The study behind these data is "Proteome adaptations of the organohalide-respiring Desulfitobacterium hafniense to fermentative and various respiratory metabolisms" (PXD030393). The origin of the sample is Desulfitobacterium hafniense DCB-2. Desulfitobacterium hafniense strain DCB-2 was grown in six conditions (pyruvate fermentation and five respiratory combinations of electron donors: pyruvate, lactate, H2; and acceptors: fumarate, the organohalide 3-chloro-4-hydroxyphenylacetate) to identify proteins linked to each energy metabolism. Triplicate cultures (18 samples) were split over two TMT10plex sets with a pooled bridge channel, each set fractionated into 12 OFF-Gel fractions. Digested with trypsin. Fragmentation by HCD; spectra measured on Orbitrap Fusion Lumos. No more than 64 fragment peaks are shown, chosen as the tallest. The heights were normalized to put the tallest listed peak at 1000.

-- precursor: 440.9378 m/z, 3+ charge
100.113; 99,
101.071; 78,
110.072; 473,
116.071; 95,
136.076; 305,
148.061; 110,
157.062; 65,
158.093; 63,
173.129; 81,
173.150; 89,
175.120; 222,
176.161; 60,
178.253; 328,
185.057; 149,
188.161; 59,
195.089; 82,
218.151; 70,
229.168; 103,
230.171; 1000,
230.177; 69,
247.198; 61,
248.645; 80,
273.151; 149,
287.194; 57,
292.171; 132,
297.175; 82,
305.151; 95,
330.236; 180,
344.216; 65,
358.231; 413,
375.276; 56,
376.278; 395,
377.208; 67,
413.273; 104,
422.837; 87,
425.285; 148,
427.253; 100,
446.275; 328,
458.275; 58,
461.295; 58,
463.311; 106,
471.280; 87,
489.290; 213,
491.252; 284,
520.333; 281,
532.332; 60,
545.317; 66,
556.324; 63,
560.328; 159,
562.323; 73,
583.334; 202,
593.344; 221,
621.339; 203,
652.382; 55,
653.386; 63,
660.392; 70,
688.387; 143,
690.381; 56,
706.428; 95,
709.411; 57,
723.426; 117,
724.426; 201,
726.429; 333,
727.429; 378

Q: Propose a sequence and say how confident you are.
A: {"[TMT6plex]-TGTAQIGSK[TMT6plex]": 0.99}

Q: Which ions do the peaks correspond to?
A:
101.071: immonium Q
230.171: intact tag
376.278: y1
458.275: y7-H2O++
461.295: a3
463.311: y2
471.280: b3-H2O
489.290: b3
520.333: y3
532.332: a4
560.328: b4
660.392: a5
688.387: b5

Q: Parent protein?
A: Penicillin-binding protein 2 (Dhaf_4348, B8FVF1), residues 632 to 640.

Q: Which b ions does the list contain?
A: b3, b4 and b5.

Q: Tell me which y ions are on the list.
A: y1, y2 and y3.